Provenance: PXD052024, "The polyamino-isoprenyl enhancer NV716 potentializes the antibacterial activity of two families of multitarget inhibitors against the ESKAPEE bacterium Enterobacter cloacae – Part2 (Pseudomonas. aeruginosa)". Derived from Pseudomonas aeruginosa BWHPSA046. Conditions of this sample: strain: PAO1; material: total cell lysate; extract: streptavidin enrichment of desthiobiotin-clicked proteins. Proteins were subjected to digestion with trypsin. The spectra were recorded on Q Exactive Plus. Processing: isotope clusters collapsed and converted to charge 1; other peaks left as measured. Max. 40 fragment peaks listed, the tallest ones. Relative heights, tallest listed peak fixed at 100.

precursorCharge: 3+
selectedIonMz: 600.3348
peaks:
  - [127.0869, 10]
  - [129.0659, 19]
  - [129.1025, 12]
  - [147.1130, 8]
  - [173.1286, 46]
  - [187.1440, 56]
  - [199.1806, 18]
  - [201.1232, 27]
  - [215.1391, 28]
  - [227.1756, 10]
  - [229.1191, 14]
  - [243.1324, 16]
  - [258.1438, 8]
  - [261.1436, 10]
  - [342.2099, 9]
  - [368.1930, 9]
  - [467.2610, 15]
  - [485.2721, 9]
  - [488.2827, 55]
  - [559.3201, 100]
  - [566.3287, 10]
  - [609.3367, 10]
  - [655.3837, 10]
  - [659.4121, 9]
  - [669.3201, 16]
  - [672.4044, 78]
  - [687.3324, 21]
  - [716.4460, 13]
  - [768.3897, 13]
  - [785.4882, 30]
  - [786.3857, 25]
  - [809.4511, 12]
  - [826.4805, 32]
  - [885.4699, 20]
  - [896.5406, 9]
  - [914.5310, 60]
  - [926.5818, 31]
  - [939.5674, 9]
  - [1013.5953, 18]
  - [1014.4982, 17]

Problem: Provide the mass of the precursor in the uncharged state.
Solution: 1797.983 Da [(m/z − 1.00728) × 3].

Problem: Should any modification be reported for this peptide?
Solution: No modification to report.

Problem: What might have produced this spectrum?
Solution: TLGEASQVVELLAGNGLK 0.99

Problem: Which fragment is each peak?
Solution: 147.1130 (y1); 488.2827 (y5); 559.3201 (y6); 672.4044 (y7); 785.4882 (y8); 914.5310 (y9); 1013.5953 (y10); 215.1391 (b2); 687.3324 (b7); 885.4699 (b9); 129.1025 (y1-H2O); 655.3837 (y7-NH3); 669.3201 (b7-H2O); 768.3897 (b8-H2O); 187.1440 (a2); 129.0659 (internal AG); 199.1806 (internal LL-CO); 201.1232 (internal VE-CO); 227.1756 (internal LL); 229.1191 (internal VE); 243.1324 (internal EL)

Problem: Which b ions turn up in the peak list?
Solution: b2, b7 and b9.